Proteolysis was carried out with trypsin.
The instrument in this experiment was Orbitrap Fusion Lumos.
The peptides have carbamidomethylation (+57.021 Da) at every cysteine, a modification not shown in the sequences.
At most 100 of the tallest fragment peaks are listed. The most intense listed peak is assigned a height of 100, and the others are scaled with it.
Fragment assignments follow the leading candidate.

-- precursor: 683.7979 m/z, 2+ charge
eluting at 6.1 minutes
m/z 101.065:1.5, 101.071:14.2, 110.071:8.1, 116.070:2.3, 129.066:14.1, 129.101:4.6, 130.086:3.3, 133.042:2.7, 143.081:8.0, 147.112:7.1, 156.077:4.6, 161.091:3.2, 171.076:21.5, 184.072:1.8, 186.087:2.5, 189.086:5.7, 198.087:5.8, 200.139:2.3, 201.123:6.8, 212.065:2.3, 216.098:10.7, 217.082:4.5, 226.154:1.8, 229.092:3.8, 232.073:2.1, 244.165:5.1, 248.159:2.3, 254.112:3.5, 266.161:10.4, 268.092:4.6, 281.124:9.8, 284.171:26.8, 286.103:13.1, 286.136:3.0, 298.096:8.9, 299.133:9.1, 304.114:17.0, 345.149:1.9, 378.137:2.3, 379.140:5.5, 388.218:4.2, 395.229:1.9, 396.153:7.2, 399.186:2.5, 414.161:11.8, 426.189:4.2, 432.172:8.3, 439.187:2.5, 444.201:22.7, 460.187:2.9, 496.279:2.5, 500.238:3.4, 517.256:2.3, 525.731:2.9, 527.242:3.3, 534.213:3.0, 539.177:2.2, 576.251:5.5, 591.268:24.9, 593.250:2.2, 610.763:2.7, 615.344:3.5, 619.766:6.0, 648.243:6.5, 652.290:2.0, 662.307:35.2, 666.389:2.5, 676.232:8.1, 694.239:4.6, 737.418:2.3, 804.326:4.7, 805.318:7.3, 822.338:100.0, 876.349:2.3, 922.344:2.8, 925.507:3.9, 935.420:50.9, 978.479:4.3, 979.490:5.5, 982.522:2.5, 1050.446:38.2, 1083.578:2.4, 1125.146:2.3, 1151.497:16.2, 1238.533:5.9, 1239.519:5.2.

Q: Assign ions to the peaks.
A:
101.071 → a_2
110.071 → H immonium
129.066 → b_2
129.101 → y_1-H2O
130.086 → y_1-NH3
133.042 → C(cam) immonium
147.112 → y_1
161.091 → int(ST-CO)
171.076 → int(ST-H2O)
189.086 → int(ST)
198.087 → b_3-H2O
216.098 → b_3
217.082 → int(TD)
232.073 → int(CA)
266.161 → y_2-H2O
284.171 → y_2
286.103 → int(STD-H2O)
298.096 → int(CH)
299.133 → b_4-H2O
304.114 → int(STD)
379.140 → int(CAF)
414.161 → b_5-H2O
426.189 → y_3-H2O
432.172 → b_5
444.201 → y_3
460.187 → int(DICA)
525.731 → y_8++
527.242 → b_6-H2O
539.177 → int(CAFC)
576.251 → y_9++
591.268 → y_4
610.763 → y_10-H2O++
619.766 → y_10++
662.307 → y_5
805.318 → y_6-NH3
822.338 → y_6
935.420 → y_7
1050.446 → y_8
1151.497 → y_9
1238.533 → y_10

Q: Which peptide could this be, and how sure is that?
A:
1. GASTDICAFCHK: 0.99

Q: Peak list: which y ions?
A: y1, y2, y3, y4, y5, y6, y7, y8, y9 and y10.

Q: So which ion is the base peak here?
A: m/z 822.338, ion y_6, the last 6 residues (CAFCHK), charge 1+.

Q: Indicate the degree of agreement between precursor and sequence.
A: Error in ppm: +0.5 (calculated m/z 683.7976).

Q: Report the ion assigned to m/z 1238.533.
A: The ion observed at m/z 1238.533 is y_10. It represents the last 10 residues (STDICAFCHK), charge 1+.